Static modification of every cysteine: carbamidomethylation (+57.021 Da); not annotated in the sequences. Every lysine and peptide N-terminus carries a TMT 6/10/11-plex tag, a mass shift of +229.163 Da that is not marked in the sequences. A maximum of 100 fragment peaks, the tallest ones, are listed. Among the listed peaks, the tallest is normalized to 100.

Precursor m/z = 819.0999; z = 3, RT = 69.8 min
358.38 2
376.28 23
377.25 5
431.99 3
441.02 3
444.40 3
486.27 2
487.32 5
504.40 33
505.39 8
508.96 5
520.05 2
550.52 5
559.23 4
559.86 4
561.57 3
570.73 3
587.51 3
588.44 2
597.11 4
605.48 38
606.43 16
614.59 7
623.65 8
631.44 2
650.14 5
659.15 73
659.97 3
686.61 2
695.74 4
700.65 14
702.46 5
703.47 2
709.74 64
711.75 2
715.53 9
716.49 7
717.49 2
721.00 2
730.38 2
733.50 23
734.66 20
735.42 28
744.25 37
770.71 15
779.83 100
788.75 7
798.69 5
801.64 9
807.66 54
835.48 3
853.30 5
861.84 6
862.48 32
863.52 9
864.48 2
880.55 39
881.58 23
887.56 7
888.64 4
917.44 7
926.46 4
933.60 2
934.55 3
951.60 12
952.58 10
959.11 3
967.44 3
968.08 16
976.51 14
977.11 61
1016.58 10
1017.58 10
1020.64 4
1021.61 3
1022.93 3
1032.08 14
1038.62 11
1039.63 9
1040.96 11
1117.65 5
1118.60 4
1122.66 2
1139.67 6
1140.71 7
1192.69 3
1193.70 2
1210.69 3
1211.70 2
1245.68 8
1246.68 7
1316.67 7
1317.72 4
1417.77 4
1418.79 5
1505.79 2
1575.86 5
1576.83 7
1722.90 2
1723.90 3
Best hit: VNSTANAETQATSAFQTQK
Estimated confidence: 99%
PTMs: only the fixed ones
Chemical formula: C98[13C]8H173N27[15N]2O37
Intensity explained: 52%
Cleavages seen: 14 of 18
Source protein: Retinoblastoma-associated protein (RB1, P06400)
Organism: Homo sapiens
Marked peaks:
ion	m/z
y1 +K	376.28
y2 +Q	504.40
y3 +T	605.48
y4 +Q	733.50
y5 +F	880.55
y6 +A	951.60
y7 +S	1038.62
y8 +T	1139.67
y9 +A	1210.69
b4	631.44
b5 +A	702.46
b7 +NA	887.56
b8 +E	1016.58
b9 +T	1117.65
b10 +Q	1245.68
b10++	623.65
b11 +A	1316.67
b11++	659.15
b12 +T	1417.77
b12++	709.74
b14 +SA	1575.86
b15 +F	1722.90
b17++ +QT	976.51
b18++ +Q	1040.96
y2-NH3	487.32
y3-H2O	587.51
y4-H2O	715.53
y6-H2O	933.60
y6-NH3	934.55
y7-H2O	1020.64
y8-NH3	1122.66
y9-H2O	1192.69
b12-H2O++	700.65
b13-H2O++	744.25
y1 13C	377.25
y2 13C	505.39
y3 13C	606.43
b5 13C	703.47
y5 13C	881.58
b7 13C	888.64
y7 13C	1039.63
y9 13C	1211.70
b10 13C	1246.68
b11 13C	1317.72
b12 13C	1418.79

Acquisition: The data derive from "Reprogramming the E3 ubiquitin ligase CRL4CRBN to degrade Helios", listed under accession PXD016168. Sample organism: Homo sapiens. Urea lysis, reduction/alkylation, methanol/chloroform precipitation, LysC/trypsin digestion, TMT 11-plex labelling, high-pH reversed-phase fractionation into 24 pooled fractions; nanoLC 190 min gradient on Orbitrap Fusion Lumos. Experimental condition: run type: fraction series; strain: Jurkat; material: cells; health: T-cell acute lymphoblastic leukemia cell line; time: 4 hours; tmt channels: vehicle (DMSO) x3, ALV1 1 µM, ALV2 1 µM; fraction: 10. Protease for the digest: trypsin. Mass spectrometer: Orbitrap Fusion Lumos. Fragmentation method: CID. Fragment tolerance: 0.5 m/z.